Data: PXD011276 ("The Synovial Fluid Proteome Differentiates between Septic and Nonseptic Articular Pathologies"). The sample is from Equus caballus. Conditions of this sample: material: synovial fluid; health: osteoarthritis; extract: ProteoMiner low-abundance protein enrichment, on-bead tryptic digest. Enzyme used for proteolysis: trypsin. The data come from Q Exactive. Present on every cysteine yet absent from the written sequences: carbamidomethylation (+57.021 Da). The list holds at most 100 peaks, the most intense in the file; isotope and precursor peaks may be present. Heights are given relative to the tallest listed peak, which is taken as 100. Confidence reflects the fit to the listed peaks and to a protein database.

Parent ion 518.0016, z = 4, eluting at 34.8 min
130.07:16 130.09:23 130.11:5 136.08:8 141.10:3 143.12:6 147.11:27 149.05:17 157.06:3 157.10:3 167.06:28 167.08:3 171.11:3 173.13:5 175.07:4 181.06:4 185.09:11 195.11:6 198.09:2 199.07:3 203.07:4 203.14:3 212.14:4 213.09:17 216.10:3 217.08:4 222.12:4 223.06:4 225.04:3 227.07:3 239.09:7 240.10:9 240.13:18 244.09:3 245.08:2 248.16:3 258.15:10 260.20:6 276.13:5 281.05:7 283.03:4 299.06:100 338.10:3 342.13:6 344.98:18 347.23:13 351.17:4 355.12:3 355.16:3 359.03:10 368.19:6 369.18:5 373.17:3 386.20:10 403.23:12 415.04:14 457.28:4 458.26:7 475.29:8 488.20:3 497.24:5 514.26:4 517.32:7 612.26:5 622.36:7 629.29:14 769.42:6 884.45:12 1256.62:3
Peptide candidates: {"KEQQDSPDEKDFFQSLK": 0.99}
Mods: none | Explained intensity: 37% | Backbone bonds with an ion: 12 of 16 | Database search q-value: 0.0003 | Protein match: Serpin family F member 2 (SERPINF2, A0A9L0TER8) | Precursor neutral mass: 2067.977 Da | Order not fixed by the main ion series: K1-E2, S6-P7, D8-K10
Annotation: 147.11 -> y1 +K; 260.20 -> y2 +L; 347.23 -> y3 +S; 475.29 -> y4 +Q; 622.36 -> y5 +F; 769.42 -> y6 +F; 884.45 -> y7 +D; 1256.62 -> y10 +DEK; 258.15 -> b2 +KE; 386.20 -> b3 +Q; 514.26 -> b4 +Q; 629.29 -> b5 +D; 130.09 -> y1-17; 457.28 -> y4-18; 458.26 -> y4-17; 240.13 -> b2-18; 368.19 -> b3-18; 369.18 -> b3-17; 185.09 -> b3-17^2; 497.24 -> b4-17; 612.26 -> b5-17; 342.13 -> PDE internal; 355.16 -> DEK-18 internal; 373.17 -> DEK internal; 488.20 -> DEKD internal